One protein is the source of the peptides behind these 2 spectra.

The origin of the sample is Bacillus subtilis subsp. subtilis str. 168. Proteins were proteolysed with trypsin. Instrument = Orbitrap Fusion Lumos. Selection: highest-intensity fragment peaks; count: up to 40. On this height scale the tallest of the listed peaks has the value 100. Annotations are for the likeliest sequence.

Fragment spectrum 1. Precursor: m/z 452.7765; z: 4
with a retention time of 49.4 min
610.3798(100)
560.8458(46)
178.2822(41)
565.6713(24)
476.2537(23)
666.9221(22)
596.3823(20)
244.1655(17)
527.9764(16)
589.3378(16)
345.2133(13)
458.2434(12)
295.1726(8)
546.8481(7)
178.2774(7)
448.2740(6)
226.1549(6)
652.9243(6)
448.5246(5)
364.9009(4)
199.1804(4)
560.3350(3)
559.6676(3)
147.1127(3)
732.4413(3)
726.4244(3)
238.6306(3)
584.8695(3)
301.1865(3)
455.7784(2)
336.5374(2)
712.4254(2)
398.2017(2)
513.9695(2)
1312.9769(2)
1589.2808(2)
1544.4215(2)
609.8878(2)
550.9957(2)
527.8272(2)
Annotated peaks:
ion	m/z
y1 +K	147.1127
y2 +P	244.1655
y3 +T	345.2133
y4 +M	476.2537
y4++	238.6306
y5 +I	589.3378
y5++	295.1726
y9++	527.8272
y13+++	527.9764
y14+++ +L	565.6713
b7++	455.7784
b8+++ +P	336.5374
b9++ +L	560.8458
b10++ +V	610.3798
b11++ +I	666.9221
b12++ +M	732.4413
y2-H2O	226.1549
y4-H2O	458.2434
a2	199.1804
precursor-H2O++++	448.2740
precursor-NH3++++	448.5246
Rank 1: LLREEIRPLVIMTPK
Confidence: confident

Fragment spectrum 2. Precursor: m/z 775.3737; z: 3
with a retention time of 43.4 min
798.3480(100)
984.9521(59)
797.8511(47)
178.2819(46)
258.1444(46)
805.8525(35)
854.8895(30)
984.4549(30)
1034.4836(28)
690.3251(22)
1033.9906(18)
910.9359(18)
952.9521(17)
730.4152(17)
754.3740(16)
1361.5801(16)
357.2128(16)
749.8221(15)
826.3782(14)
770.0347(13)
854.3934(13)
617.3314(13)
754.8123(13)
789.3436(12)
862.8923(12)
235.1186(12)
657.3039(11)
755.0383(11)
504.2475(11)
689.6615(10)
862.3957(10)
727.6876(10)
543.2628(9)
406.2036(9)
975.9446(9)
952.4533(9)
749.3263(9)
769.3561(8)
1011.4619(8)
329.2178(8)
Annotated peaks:
ion	m/z
y4	406.2036
y5 +H	543.2628
y7 +PE	769.3561
y8 +G	826.3782
y10 +GQ	1011.4619
y14++	749.3263
y15++ +P	797.8511
y16++ +L	854.3934
y17++ +L	910.9359
y18++ +M[Oxidation]	984.4549
y19++ +V	1033.9906
y19+++	689.6615
b3 +SGL	258.1444
b4 +V	357.2128
b5 +M[Oxidation]	504.2475
b6 +L	617.3314
b7 +L	730.4152
y15-NH3++	789.3436
y18-CH4SO++	952.4533
y18-NH3++	975.9446
a4	329.2178
y14++ 13C	749.8221
y18-CH4SO++ 13C	952.9521
y18++ 13C	984.9521
y19++ 13C	1034.4836
Rank 1: SGLVM[Oxidation]LLPHGYEGQGPEHSSGR
Confidence: confident

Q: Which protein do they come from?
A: 2-oxoglutarate dehydrogenase E1 component (odhA, P23129).

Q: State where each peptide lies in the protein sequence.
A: SGLVMLLPHGYEGQGPEHSSGR (716-737), LLREEIRPLVIMTPK (772-786).

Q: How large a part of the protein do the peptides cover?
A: Covered: 37 of 944 residues = 4%.